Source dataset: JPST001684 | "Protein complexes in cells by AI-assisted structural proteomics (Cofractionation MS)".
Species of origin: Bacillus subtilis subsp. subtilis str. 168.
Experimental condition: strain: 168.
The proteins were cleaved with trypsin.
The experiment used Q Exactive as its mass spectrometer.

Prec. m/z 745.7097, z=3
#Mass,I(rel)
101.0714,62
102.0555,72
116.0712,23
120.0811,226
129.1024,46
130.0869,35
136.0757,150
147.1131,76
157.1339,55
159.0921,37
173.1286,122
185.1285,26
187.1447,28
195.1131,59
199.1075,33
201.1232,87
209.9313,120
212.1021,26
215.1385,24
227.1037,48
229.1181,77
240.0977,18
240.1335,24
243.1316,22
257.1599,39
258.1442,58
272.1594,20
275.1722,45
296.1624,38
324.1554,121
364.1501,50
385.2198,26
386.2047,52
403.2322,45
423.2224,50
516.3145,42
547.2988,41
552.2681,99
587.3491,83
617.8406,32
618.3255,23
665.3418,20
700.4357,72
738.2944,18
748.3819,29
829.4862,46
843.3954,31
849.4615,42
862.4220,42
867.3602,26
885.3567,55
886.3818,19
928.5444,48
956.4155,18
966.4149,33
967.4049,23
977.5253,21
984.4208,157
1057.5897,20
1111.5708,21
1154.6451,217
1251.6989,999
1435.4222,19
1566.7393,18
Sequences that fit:
* YN[Deamidated]GSVSEFVPPEVELALQQK	0.90
Mass error: -1.5 ppm; Share of listed intensity explained: 81%; Cleavages seen: 13 of 19; Protein's organism: Bacillus subtilis; Precursor neutral mass: 2234.107 Da
Peak labels:
- 147.1131: y(1)+
- 275.1722: y(2)+
- 403.2322: y(3)+
- 516.3145: y(4)+
- 587.3491: y(5)+
- 700.4357: y(6)+
- 829.4862: y(7)+
- 928.5444: y(8)+
- 1057.5897: y(9)+
- 1154.6451: y(10)+
- 1251.6989: y(11)+
- 738.2944: b(7)+
- 885.3567: b(8)+
- 984.4208: b(9)+
- 129.1024: y(1)-H2O+
- 130.0869: y(1)-NH3+
- 257.1599: y(2)-H2O+
- 258.1442: y(2)-NH3+
- 385.2198: y(3)-H2O+
- 386.2047: y(3)-NH3+
- 617.8406: y(11)-NH3++
- 867.3602: b(8)-H2O+
- 966.4149: b(9)-H2O+
- 967.4049: b(9)-NH3+
- 157.1339: int(LA-CO)
- 185.1285: int(LA)
- 195.1131: int(PP)
- 199.1075: int(PE-CO)
- 201.1232: int(EV-CO)
- 227.1037: int(PE)
- 229.1181: int(EV)
- 324.1554: int(PPE)
- 364.1501: int(SEF)
- 423.2224: int(VPPE)
- 552.2681: int(PPEVE)
- 101.0714: imm Q
- 102.0555: imm E
- 120.0811: imm F
- 136.0757: imm Y